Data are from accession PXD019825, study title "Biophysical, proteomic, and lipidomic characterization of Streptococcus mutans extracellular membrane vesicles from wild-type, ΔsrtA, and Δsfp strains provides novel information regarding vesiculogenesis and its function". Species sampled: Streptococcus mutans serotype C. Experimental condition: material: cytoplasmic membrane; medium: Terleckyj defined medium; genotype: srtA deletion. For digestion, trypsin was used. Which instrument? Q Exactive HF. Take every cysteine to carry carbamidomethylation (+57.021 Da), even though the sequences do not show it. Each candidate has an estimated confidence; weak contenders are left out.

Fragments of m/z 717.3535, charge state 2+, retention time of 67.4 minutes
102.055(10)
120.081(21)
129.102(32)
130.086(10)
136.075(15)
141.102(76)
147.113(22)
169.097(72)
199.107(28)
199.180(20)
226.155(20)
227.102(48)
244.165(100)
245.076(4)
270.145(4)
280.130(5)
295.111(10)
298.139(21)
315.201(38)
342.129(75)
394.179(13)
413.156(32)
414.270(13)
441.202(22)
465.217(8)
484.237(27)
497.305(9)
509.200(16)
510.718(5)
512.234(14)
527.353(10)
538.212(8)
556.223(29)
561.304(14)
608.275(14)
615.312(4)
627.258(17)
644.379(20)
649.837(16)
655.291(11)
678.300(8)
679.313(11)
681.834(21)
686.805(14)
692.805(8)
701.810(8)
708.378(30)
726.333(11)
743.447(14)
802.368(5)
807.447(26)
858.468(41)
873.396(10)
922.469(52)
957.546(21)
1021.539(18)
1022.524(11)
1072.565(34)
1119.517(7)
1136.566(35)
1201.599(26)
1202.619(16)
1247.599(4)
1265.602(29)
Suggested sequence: APEDVDVFM[Oxidation]VAPK, 99%
Modified residues: oxidation on M9
Molecular formula: C64H100N14O21S
Calculated monoisotopic mass: 1432.6908 Da
Error: +1.1 ppm
Share of listed intensity explained: 80%
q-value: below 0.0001
Protein match: Ketol-acid reductoisomerase (NADP(+)) (ilvC, Q8DW43)
Position in protein: 119-131
Protein's organism: Streptococcus mutans
Residues the ladder does not order: none
Fragment matches: imm(E) 102.055, imm(F) 120.081, y1-18 129.102, y1-17 130.086, a2 141.102, y1 147.113, b2 169.097, internal-PE-28 199.107, y2-18 226.155, internal-PE 227.102, y2 244.165, internal-ED 245.076, a3 270.145, b3-18 280.130, internal-FM[Oxidation] 295.111, b3 298.139, y3 315.201, internal-PED 342.129, internal-VFM[Oxidation] 394.179, y4 414.270, internal-FM[Oxidation]VA 465.217, a5 484.237, y5-64 497.305, b5 512.234, internal-PEDVD 556.223, y5 561.304, b6 627.258, y6-64 644.379, y12-64(2+) 649.837, internal-PEDVDV 655.291, y12(2+) 681.834, y6 708.378, b7 726.333, y7-64 743.447, y7 807.447, y8-64 858.468, b8 873.396, y8 922.469, y9 1021.539, y10-64 1072.565, y10 1136.566, y11-18 1247.599, y11 1265.602